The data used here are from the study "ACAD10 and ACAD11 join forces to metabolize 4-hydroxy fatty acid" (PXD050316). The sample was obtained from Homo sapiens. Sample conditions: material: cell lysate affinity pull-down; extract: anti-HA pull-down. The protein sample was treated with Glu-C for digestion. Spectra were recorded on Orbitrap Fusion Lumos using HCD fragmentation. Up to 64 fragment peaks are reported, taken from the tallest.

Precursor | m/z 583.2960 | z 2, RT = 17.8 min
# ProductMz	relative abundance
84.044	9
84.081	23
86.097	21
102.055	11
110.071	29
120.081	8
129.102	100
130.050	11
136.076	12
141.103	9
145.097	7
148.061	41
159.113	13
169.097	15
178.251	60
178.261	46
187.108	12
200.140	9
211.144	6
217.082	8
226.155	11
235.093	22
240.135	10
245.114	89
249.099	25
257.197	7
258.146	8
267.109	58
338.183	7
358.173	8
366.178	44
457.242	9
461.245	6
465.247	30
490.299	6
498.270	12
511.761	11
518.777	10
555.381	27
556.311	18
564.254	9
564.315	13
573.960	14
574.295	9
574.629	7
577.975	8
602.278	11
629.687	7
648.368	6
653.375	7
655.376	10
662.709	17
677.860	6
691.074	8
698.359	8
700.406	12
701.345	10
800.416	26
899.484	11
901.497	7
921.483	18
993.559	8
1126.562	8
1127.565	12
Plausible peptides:
- [Acetyl]-SHVVVKNDPE 0.99
PTMs: acetylation on the N-terminus
Chemical formula: C50H80N14O18
Calculated monoisotopic mass: 1164.5775 Da
Mass error: -0.0 ppm
Bonds covered: 7 of 9
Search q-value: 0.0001
From protein: ATP-dependent RNA helicase DDX3Y (DDX3Y, O15523)
Position in protein: 2-11
Protein's organism: Homo sapiens
Ions assigned:
imm. E-H2O: 84.044
imm. K-NH3: 84.081
a1: 102.055
imm. H: 110.071
b1: 130.050
y1: 148.061
y2: 245.114
b2-H2O: 249.099
b2: 267.109
a3: 338.183
KND internal: 358.173
b3: 366.178
VKND internal: 457.242
b8++: 461.245
b4: 465.247
y9++: 518.777
b5: 564.315
prec-H2O++: 574.295
y5: 602.278
y6: 701.345
y7: 800.416
y8: 899.484
b8: 921.483